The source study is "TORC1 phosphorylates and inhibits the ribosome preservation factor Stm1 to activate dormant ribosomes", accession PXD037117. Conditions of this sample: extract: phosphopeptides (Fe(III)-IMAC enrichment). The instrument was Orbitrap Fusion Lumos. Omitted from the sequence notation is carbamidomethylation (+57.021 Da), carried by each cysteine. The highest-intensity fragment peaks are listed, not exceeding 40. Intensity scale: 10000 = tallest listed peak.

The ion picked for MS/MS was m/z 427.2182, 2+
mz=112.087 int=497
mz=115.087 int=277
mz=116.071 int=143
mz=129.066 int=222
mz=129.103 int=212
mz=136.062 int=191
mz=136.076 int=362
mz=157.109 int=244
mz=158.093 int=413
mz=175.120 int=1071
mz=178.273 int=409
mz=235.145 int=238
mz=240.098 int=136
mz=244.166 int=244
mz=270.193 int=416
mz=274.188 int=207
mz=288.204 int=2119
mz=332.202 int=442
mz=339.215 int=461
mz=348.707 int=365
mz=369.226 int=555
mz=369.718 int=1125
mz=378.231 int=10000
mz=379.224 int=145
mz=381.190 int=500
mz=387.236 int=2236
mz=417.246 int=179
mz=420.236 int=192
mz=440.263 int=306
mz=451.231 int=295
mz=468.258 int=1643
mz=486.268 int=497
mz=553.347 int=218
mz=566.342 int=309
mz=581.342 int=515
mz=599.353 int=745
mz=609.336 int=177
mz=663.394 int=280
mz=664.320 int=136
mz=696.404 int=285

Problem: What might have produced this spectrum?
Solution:
* GVNKS[+79.9663]LR - almost certain

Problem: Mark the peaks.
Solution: 112.087 (R-NH3 immonium) | 129.103 (a2) | 157.109 (y1-H2O) | 158.093 (y1-NH3) | 175.120 (y1) | 270.193 (y2-H2O) | 288.204 (y2) | 378.231 (parent-H3PO4 2+) | 468.258 (b5-H3PO4) | 581.342 (b6-H3PO4) | 599.353 (y5-H3PO4)